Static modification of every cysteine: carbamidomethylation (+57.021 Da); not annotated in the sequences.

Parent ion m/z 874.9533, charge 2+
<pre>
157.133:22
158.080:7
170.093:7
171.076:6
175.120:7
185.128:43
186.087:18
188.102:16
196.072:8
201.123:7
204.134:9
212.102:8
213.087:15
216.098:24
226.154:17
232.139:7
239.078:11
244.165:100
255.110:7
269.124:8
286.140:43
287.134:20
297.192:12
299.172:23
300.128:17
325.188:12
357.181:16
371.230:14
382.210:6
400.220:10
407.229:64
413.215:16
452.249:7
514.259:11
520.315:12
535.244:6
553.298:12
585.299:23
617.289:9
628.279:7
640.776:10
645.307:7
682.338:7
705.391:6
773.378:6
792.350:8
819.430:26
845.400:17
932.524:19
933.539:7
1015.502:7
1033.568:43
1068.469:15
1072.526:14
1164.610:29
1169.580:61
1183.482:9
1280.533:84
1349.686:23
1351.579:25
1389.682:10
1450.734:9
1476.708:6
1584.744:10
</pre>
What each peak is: 244.165 y_2 +PK, 407.229 y_3 +Y, 520.315 y_4 +I, 705.391 y_6 +NA, 819.430 y_7 +N, 932.524 y_8 +I, 1033.568 y_9 +T, 1164.610 y_10 +M, 1349.686 y_12 +GQ, 1450.734 y_13 +T, 185.128 b_2 +IA, 299.172 b_3 +N, 400.220 b_4 +T, 585.299 b_6 +GQ, 226.154 y_2-H2O, 382.210 b_4-H2O, 157.133 a_2, 186.087 int AN, 188.102 int NT-CO, 216.098 int NT, 269.124 int ANT-H2O, 287.134 int ANT, 300.128 int NNA, 413.215 int INNA
Proposed peptide: IANTGQMTINNAIYPK
Assignment confidence: 99%
PTMs: none
Chemical formula: C76H125N21O24S
Theoretical neutral mass: 1747.8927 Da
Precursor error: -0.4 ppm
Protein's organism: Cupriavidus metallidurans
Peptide ends: one end was not made by the enzyme
Residues the ladder does not order: I1-A2, G5-Q6, N11-A12, P15-K16

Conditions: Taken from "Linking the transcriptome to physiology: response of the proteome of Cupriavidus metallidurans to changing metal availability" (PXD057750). The material is from Cupriavidus metallidurans CH34. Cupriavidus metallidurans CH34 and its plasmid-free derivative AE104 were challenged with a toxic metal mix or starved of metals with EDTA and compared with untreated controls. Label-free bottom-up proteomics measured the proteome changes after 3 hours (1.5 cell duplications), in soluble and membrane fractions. Sample conditions: medium: Tris-buffered mineral salt medium with sodium gluconate. The proteins underwent trypsin digestion. Fragmentation: HCD; instrument: Orbitrap Exploris 480.